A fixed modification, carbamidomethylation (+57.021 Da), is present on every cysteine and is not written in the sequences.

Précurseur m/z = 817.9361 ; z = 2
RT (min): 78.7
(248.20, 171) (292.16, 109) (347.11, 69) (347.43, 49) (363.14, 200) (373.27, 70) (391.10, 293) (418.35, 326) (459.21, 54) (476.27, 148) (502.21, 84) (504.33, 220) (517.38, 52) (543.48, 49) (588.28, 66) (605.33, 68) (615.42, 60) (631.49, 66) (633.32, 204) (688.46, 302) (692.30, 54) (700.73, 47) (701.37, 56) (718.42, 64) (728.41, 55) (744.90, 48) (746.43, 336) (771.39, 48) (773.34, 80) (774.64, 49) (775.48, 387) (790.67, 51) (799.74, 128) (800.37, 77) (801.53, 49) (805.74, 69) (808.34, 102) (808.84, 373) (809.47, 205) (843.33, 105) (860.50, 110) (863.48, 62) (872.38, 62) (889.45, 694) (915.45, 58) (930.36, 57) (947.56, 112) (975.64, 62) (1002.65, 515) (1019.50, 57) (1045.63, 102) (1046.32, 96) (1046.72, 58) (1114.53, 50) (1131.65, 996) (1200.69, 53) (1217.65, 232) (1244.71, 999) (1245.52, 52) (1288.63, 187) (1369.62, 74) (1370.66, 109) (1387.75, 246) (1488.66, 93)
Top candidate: YAGVIELNSGNVAVTK, probability 0.99
Modified residues: none | Precursor mass error: -6.0 ppm | Matched intensity: 79% | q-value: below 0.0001 | Source protein: Calmodulin (AB1Y20_001329, A0AB34KD48) | Residues: 1765-1780
Ion assignments: {"248.20": "y2", "292.16": "b3", "347.43": "y3", "363.14": "a4", "373.27": "b4-H2O", "391.10": "b4", "418.35": "y4", "476.27": "a5", "502.21": "y10++", "504.33": "b5", "517.38": "y5", "605.33": "a6", "615.42": "b6-H2O", "631.49": "y6", "633.32": "b6", "688.46": "y7", "718.42": "a7", "728.41": "b7-H2O", "746.43": "b7", "775.48": "y8", "808.84": "precursor-H2O++", "860.50": "b8", "889.45": "y9", "947.56": "b9", "1002.65": "y10", "1114.53": "y11-NH3", "1131.65": "y11", "1200.69": "b12-NH3", "1217.65": "b12", "1244.71": "y12", "1245.52": "y12 isotope", "1288.63": "b13", "1370.66": "b14-NH3", "1387.75": "b14", "1488.66": "b15"}

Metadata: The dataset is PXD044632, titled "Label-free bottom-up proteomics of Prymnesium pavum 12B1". Source organism: Prymnesium parvum. Conditions of this sample: strain: 12B1; material: lyophilized cell pellet; extract: tryptic peptides (urea/SDS lysate). The protease used was trypsin. The spectra come from Orbitrap Fusion, and fragmentation was by CID. Fragments were measured at unit resolution, so match them within 0.5 m/z.